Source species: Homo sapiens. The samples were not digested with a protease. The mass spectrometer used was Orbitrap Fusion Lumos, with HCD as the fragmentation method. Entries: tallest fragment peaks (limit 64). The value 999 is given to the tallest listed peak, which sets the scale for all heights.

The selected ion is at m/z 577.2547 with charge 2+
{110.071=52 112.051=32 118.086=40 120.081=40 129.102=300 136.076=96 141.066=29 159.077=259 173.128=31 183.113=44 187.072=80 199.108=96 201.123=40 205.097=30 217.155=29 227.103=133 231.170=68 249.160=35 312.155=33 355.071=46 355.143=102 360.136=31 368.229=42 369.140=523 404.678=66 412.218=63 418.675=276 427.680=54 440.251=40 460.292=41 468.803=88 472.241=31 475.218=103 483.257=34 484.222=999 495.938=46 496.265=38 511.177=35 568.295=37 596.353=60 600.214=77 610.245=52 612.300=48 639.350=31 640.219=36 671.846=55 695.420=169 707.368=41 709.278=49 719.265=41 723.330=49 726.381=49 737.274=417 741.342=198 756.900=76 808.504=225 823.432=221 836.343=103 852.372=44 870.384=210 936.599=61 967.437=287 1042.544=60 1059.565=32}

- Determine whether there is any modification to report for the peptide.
  No reportable modification.

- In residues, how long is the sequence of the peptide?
  It has 10 residues.

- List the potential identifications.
  DAPEEEDHVL, confident

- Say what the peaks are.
  110.071: imm. H
159.077: a2
187.072: b2
231.170: y2
368.229: y3
475.218: y8-H2O^2
483.257: y4
484.222: y8^2
511.177: int EEDH
600.214: int PEEED
612.300: y5
723.330: y6-H2O
737.274: int PEEEDH
741.342: y6
852.372: y7-H2O
870.384: y7
967.437: y8